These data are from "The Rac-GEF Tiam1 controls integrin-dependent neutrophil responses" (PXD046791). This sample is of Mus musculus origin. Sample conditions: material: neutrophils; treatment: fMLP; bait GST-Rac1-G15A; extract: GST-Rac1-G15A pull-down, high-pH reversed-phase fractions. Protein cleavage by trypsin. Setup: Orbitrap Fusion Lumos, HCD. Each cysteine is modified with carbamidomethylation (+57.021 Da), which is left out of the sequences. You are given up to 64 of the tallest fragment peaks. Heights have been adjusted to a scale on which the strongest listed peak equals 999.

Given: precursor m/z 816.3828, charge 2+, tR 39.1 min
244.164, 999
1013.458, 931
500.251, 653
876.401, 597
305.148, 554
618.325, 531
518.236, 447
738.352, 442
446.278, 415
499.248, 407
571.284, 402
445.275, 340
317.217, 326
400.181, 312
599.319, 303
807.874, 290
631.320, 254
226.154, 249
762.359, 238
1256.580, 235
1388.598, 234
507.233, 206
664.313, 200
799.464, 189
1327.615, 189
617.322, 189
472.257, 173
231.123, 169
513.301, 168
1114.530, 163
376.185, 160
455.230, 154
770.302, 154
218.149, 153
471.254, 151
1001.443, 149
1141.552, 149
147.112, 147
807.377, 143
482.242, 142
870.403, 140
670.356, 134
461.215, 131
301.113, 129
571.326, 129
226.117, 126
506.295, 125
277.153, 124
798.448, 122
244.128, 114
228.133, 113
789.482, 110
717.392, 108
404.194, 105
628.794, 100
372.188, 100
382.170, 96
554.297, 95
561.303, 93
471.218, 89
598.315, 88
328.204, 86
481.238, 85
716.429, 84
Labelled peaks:
147.112,y1
244.164,y2
404.194,y3
461.215,y4
518.236,y5
631.320,y6
762.359,y7
876.401,y8
1013.458,y9
507.233,y9++
1141.552,y10
571.284,y10++
1256.580,y11
628.794,y11++
1327.615,y12
664.313,y12++
305.148,b2
376.185,b3
870.403,b7
1001.443,b8
1114.530,b9
1388.598,b12
226.154,y2-H2O
738.352,b6-H2O
277.153,a2
807.377,prec-H2O++
807.874,prec-NH3++
228.133,internal LGG
244.128,internal DK
Match: [Formyl]-YIADKHNMLGGCPK
Assignment confidence: very likely, 85%
Also possible: nothing close
Chemical formula: C70H110N20O21S2
Share of listed intensity explained: 55%
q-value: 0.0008
Neutral mass: 1630.751 Da
Residues the ladder does not order: Y1-I2